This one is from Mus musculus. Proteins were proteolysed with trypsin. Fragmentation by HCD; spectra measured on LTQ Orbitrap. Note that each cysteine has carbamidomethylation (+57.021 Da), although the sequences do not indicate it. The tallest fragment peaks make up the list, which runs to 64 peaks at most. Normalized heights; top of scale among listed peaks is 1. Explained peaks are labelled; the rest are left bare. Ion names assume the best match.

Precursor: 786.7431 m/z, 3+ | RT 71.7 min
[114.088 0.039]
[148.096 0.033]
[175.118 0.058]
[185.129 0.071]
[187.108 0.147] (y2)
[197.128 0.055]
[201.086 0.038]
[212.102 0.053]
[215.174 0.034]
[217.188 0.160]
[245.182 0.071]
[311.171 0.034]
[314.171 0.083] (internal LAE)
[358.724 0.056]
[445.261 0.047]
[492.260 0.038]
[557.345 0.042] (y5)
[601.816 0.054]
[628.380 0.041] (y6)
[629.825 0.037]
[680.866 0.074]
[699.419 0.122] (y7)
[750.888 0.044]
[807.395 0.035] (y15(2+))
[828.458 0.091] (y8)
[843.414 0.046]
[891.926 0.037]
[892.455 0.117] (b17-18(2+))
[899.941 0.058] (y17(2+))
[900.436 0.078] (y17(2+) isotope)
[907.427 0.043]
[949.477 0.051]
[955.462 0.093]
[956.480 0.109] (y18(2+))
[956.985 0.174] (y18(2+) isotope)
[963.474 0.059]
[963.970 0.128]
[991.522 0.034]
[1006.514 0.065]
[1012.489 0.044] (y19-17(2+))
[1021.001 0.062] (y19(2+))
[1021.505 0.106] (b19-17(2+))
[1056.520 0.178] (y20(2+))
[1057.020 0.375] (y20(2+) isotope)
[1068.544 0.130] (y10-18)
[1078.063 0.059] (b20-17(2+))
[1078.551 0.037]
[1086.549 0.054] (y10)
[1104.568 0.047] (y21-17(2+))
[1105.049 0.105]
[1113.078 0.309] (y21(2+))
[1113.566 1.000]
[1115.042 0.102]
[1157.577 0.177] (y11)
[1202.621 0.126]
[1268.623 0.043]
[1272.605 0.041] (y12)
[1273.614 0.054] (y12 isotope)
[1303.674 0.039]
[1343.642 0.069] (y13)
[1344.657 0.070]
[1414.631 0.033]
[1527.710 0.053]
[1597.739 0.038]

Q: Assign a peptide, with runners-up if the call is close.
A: [+32.0564]-TLAEINANRADAEEEAATRIPA (0.90)

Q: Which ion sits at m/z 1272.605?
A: m/z 1272.605 = y12; the last 12 residues (DAEEEAATRIPA), charge 1+.

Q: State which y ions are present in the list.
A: y2, y5, y6, y7, y8, y10, y11, y12, y13, y15, y17, y18, y19, y20 and y21.

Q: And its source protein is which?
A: Cytoplasmic dynein 1 intermediate chain 2 (Dync1i2, O88487), residues 591 to 612.

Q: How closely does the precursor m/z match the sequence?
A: That is an error of -2.1 ppm, since the calculated m/z is 786.7448.